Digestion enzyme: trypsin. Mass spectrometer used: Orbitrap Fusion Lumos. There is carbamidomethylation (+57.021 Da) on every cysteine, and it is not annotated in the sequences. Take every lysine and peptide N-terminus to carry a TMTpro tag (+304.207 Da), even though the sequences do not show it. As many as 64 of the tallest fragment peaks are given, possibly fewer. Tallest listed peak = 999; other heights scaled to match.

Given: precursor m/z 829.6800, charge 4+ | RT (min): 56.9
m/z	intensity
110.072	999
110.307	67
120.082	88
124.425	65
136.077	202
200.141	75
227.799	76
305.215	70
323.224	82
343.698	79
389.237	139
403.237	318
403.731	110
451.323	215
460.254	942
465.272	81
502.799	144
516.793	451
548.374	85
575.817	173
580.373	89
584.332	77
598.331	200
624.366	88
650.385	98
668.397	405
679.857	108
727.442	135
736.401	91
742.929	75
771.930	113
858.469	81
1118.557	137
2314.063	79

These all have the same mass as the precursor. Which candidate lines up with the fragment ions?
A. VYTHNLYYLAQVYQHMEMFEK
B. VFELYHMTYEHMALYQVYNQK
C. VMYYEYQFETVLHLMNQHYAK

Option A. Number of matched b and y ions: 13 for A, 1 for B and 1 for C.

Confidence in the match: very high
Ion assignments:
- 451.323: y1
- 580.373: y2
- 727.442: y3
- 858.469: y4
- 1118.557: y6
- 668.397: b3
- 403.237: b4++
- 460.254: b5++
- 516.793: b6++
- 598.331: b7++
- 679.857: b8++
- 736.401: b9++
- 771.930: b10++
- 650.385: b3-H2O
- 110.072: imm(H)
- 120.082: imm(F)
- 136.077: imm(Y)
- 305.215: whole tag